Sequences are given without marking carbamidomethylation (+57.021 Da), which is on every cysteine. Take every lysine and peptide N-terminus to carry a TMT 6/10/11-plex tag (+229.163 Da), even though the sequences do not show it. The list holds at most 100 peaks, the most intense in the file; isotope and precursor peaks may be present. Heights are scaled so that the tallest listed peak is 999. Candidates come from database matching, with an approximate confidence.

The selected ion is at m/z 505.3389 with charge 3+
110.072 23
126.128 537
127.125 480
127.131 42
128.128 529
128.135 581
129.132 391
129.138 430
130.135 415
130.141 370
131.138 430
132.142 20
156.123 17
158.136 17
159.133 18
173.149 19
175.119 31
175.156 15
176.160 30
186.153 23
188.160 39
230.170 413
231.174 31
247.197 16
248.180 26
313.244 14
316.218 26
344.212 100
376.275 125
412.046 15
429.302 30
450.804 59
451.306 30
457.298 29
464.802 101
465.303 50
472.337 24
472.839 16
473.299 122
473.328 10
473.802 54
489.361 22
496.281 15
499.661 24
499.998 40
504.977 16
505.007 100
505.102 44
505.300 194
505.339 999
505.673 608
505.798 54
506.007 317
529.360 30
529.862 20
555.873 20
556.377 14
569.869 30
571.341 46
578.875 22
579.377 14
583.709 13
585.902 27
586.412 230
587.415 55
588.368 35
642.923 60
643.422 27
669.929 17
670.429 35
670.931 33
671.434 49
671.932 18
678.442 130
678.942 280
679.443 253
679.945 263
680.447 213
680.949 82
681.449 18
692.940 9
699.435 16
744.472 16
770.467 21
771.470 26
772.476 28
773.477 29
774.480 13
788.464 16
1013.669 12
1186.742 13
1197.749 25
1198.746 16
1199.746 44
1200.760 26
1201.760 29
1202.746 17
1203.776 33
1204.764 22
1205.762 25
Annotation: 376.275 = y1 +K; 489.361 = y2 +I; 586.412 = y3 +P; 472.337 = y4^2 +K; 529.360 = y5^2 +N; 585.902 = y6^2 +L; 344.212 = b1 +N; 457.298 = b2 +L; 571.341 = b3 +N; 464.802 = b4^2 +K; 569.869 = b6^2 +PI; 316.218 = a1; 429.302 = a2; 499.661 = prec-NH3^3; 505.339 = prec^3; 230.170 = tag ion; 126.128 = tag reporter; 127.125 = tag reporter; 127.131 = tag reporter; 128.128 = tag reporter; 128.135 = tag reporter; 129.132 = tag reporter; 129.138 = tag reporter; 130.135 = tag reporter; 130.141 = tag reporter; 131.138 = tag reporter; 132.142 = tag reporter 13C; 231.174 = tag ion 13C; 465.303 = b4^2 13C; 472.839 = y4^2 13C; 499.998 = prec-NH3^3 13C; 505.673 = prec^3 13C; 506.007 = prec^3 13C2; 529.862 = y5^2 13C; 587.415 = y3 13C
Top hit: NLNKPIK, 0.98
Elemental formula: C61[13C]12H127N14[15N]3O16 | Mass error: -0.8 ppm | Stretches of unproven order: none

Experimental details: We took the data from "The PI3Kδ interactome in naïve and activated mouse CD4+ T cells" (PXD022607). Derived from Mus musculus. Sample details: material: CD4+ T cell blasts; extract: streptavidin affinity purification; mixed: p110δ-AviTag vs control pull-down, unstimulated vs TCR-stimulated. Proteins were proteolysed with trypsin. Measured on Q Exactive Plus (HCD).